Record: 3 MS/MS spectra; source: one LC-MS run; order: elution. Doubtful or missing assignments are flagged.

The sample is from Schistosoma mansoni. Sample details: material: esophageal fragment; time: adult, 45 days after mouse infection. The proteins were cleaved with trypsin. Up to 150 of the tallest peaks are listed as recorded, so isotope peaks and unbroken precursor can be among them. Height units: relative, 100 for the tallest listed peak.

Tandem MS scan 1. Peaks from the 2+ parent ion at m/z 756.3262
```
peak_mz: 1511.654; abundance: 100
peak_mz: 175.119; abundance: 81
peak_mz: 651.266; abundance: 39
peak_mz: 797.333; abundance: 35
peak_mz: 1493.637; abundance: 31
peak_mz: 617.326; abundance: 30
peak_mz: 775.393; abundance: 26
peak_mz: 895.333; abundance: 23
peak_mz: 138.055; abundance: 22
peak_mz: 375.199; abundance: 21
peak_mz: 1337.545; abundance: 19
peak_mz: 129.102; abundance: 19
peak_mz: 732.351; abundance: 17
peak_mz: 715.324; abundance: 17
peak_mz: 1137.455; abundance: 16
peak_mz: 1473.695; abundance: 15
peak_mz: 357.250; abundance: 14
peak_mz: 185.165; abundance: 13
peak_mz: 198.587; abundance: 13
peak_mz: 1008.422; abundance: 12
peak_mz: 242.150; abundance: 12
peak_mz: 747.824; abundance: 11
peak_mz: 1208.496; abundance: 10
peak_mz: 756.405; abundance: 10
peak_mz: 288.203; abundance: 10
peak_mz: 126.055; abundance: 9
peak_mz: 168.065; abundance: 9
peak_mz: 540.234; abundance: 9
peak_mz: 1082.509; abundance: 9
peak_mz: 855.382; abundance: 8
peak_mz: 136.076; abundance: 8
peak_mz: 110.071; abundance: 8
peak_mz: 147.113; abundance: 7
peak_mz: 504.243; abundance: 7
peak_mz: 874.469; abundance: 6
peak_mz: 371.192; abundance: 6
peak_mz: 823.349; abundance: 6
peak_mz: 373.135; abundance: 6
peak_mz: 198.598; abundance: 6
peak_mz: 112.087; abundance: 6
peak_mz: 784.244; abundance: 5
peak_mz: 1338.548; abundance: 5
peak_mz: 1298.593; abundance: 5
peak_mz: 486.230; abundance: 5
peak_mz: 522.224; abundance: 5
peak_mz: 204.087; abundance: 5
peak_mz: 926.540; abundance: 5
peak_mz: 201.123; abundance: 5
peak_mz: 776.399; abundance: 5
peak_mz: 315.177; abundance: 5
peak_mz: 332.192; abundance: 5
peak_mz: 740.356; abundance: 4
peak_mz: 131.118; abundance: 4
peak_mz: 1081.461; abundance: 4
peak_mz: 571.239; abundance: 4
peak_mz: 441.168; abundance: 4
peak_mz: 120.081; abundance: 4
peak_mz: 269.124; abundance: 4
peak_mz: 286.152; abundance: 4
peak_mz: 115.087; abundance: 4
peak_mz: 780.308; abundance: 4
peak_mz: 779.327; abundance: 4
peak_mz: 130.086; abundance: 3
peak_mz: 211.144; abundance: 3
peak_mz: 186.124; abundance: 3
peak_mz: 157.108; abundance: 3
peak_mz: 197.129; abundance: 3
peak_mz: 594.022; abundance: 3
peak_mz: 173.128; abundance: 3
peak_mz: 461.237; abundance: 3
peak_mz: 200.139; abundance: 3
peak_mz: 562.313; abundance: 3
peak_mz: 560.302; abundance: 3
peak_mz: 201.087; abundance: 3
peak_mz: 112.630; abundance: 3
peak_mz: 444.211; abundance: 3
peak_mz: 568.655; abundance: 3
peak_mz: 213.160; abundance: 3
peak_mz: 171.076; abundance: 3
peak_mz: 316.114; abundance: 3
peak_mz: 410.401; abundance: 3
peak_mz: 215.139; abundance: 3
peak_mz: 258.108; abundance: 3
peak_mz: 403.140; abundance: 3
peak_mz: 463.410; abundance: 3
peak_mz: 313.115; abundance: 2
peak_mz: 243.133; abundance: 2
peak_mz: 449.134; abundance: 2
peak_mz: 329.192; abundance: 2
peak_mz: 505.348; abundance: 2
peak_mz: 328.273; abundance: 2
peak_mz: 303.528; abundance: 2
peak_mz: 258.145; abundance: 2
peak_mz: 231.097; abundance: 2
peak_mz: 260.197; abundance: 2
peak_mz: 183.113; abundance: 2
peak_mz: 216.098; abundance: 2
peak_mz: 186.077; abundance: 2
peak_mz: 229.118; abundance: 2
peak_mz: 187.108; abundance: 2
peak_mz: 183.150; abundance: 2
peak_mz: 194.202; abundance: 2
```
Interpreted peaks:
mz,ion
112.087,immonium R-NH3
157.108,y1-H2O
175.119,y1
242.150,b2
286.152,y2-H2O
371.192,b3
375.199,y3
486.230,y4-H2O
504.243,y4
571.239,y9^2
617.326,y5
651.266,b5
715.324,y6-NH3
732.351,y6
747.824,prec-NH3^2
780.308,b6
895.333,b7
1008.422,b8
1137.455,b9
1208.496,b10
1337.545,b11
1338.548,b11 M+1
1511.654,prec
Assignment: IQELEEDLEAER + a calcium ion in place of two protons (+37.947 Da) (site open) - probable

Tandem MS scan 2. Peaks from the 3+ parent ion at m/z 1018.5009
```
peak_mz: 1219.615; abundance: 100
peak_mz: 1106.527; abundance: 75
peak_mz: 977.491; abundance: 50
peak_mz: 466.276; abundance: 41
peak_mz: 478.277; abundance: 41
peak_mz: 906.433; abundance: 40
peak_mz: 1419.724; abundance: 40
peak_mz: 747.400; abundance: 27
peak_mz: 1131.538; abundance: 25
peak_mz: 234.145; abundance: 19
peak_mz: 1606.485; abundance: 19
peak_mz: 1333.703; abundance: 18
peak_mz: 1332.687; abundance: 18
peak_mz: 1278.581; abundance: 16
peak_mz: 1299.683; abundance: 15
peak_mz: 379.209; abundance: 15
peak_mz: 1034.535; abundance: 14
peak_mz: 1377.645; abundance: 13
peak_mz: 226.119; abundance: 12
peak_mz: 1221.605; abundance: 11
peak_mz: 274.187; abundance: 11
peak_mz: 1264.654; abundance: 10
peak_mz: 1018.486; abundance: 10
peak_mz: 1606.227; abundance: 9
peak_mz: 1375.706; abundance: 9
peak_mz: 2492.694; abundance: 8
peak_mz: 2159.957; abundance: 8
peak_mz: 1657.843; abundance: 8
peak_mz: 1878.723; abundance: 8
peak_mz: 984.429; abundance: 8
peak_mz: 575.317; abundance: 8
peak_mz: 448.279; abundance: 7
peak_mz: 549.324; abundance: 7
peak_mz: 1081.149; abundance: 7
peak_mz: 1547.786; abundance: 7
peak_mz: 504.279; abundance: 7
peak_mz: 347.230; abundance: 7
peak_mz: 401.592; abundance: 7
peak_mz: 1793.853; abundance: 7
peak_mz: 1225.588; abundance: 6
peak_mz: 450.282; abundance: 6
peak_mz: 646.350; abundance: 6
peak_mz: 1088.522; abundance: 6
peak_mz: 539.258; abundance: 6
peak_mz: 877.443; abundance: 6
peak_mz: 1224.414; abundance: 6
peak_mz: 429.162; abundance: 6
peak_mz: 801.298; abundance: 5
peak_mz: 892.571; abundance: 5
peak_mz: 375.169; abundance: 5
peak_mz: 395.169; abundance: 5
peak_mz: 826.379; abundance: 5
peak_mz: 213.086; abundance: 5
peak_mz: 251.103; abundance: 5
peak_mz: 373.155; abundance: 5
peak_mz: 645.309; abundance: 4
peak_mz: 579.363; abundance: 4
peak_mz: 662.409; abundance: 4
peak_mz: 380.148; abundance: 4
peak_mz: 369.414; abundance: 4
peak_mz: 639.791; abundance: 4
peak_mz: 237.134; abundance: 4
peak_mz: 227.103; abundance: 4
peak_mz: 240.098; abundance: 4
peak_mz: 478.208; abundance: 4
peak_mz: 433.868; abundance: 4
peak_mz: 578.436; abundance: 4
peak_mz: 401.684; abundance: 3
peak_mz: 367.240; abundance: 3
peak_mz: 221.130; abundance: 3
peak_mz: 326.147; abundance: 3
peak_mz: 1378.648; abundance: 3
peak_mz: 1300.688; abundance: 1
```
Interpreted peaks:
mz,ion
213.086,int DP
226.119,int PQ
237.134,int VH
274.187,y2
373.155,int PQM[Oxidation]
375.169,int QM[Oxidation]V
379.209,b4
429.162,int PSED
450.282,a5
478.277,b5
504.279,y4
575.317,y5
639.791,b12^2
646.350,y6
747.400,y7
906.433,b9
977.491,y9
1088.522,y10-H2O
1106.527,y10
1131.538,b11
1219.615,y11
1278.581,b12
1332.687,y12
1377.645,b13
1378.648,b13 M+1
1419.724,y13
1547.786,y14
1657.843,y15-H2O
Assignment: AAVHVPSEDPQM[Oxidation]VQQSIIETETAATEVR as its M+1 isotope - probable
Formula: C128H210N36O48S

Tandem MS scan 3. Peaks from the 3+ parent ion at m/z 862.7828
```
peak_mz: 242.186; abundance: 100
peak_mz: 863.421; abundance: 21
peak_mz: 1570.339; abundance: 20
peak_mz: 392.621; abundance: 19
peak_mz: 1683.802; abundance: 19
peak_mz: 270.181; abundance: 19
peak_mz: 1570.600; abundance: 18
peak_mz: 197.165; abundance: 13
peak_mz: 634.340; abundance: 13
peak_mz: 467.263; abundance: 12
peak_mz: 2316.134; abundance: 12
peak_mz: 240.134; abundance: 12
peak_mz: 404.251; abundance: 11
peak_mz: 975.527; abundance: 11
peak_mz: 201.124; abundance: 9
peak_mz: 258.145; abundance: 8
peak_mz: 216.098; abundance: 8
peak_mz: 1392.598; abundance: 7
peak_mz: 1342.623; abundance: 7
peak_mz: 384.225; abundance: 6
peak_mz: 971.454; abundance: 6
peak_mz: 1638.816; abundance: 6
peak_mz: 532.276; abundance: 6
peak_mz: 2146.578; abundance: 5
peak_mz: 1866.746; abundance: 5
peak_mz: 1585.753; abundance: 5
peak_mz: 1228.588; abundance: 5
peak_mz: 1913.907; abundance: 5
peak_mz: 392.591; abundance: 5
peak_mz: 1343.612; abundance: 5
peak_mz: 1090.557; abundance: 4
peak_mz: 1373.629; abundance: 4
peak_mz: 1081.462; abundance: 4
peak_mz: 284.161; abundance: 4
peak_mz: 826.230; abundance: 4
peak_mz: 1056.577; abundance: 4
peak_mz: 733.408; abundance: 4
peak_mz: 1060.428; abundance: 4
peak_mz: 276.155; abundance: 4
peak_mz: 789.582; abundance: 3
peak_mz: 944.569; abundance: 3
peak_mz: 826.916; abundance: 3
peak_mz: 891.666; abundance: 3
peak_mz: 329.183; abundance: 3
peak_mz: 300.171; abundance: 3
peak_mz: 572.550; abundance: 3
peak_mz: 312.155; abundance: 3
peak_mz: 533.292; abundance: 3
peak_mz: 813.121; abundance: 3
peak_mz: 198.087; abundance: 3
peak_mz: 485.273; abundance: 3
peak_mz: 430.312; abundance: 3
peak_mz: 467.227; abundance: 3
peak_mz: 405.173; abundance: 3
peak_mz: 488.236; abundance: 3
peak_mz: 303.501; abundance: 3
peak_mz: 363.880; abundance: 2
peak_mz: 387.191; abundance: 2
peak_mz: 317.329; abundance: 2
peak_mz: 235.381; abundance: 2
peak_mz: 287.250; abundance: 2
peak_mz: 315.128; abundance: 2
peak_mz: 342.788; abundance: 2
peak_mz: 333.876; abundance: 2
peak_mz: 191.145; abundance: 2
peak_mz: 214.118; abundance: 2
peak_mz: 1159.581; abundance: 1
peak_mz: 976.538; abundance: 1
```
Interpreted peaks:
mz,ion
198.087,int NT-H2O
201.124,int VT
214.118,int VN
216.098,int NT
242.186,a2
258.145,y2-H2O
270.181,b2
276.155,y2
315.128,int QAD
329.183,int NTL
384.225,b3
404.251,y3
467.263,b4-H2O
485.273,b4
488.236,int TEKE
533.292,y4
634.340,y5
733.408,y6
975.527,y8
976.538,y8 M+1
1090.557,y9
Assignment: [Carbamidomethyl]-LVNTLQADADRLEDELVTEKEK - possible